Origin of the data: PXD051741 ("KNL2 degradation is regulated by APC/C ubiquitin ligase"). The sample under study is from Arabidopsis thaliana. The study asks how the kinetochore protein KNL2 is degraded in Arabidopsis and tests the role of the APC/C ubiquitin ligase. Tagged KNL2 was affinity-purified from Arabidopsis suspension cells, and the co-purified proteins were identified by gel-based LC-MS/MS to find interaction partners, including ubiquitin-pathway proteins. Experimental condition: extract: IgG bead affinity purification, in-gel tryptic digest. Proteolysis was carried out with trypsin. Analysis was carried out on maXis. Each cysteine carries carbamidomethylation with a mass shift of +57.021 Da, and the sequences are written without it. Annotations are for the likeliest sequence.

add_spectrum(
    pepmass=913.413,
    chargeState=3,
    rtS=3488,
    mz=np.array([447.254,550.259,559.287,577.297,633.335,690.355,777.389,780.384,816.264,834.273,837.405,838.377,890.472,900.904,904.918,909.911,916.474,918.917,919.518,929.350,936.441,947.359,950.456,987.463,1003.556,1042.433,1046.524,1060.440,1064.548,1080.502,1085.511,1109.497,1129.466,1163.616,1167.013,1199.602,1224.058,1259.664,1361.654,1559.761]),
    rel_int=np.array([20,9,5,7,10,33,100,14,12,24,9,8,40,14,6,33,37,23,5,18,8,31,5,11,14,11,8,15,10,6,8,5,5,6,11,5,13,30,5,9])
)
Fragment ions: 1085.51 [y9] | 1361.65 [y11 +YL] | 1559.76 [y13 +PT] | 780.38 [y13 2+] | 837.41 [y14 2+ +N] | 987.46 [y16 2+ +NW] | 1109.50 [y18 2+ +DE] | 1167.01 [y19 2+ +D]
Peptide: YEIDDENWNPTYLSDEHLEDLK
Confidence: high, 90%
Mods: none
Chemical formula: C121H172N28O45
Monoisotopic mass: 2737.2031 Da
Intensity explained: 11%
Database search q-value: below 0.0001